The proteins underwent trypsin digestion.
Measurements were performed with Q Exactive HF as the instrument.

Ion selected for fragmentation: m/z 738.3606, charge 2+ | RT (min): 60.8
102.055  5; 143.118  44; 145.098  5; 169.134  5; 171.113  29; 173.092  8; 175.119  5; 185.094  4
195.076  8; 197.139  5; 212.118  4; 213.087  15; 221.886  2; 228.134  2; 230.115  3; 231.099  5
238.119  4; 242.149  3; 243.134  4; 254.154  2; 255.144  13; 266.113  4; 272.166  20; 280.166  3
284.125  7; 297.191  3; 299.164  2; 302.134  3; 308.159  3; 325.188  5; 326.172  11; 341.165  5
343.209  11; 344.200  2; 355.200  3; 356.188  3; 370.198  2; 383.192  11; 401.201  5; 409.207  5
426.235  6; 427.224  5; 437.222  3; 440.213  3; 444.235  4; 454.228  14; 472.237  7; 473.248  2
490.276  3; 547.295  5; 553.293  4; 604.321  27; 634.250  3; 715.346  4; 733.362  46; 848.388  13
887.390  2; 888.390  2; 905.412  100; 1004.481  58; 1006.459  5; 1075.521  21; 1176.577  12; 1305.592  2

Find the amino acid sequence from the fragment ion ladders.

The precursor sits at m/z 738.3606 with charge 2+, so the neutral mass is 1474.707 Da.

Series: y; read from: C-terminus; start: water plus a proton (19.018):
y1 175.119: +156.101 = R
y3 343.209: +168.090 = a gap consistent with A + P
y4 490.276: +147.067 = F
y5 547.295: +57.019 = G
y6 604.321: +57.026 = G
y7 733.362: +129.041 = E
y8 848.388: +115.026 = D
y9 905.412: +57.024 = G
y10 1004.481: +99.069 = V
y11 1075.521: +71.040 = A
y12 1176.577: +101.056 = T
Gap from the last y ion to MH+: 299.14 = unidentified residues

With a proton (1.007) as the starting point, the b ladder from the N-terminus reads:
b2 171.113: +170.106 = a gap consistent with A + V, or G + L/I
b4 401.201: +230.088 = a gap consistent with E + T
b5 472.237: +71.036 = A

Across the two ladders, b 171.113 to the complement of y 1176.577: 129.03 = E

Putting the steps together: (170.106 Da)ETAVGDEGGF(168.090 Da)R. This is not a full sequence.

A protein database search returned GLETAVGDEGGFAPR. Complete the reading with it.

GL accounts for the 170.106 gap (calc. 170.106).
AP accounts for the 168.090 gap (calc. 168.090).
Total: 1474.705 Da calculated, 1474.707 Da from the precursor.

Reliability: near certain, 99%
Peak labels:
905.412 → y9
1004.481 → y10
733.362 → y7
143.118 → a2
171.113 → b2
604.321 → y6
1075.521 → y11
213.087 → internal ET-H2O
454.228 → b5-H2O
255.144 → y2-NH3
848.388 → y8
1176.577 → y12
383.192 → b4-H2O
343.209 → y3
173.092 → internal TA
472.237 → b5
284.125 → internal ETA-H2O
175.119 → y1
401.201 → b4
231.099 → internal ET
547.295 → y5
102.055 → imm. E
145.098 → internal TA-CO
715.346 → y7-H2O
243.134 → internal LE
553.293 → b6-H2O
302.134 → internal ETA
490.276 → y4
228.134 → internal AVG
888.390 → y9-NH3
887.390 → y9-H2O
1305.592 → y13
473.248 → y4-NH3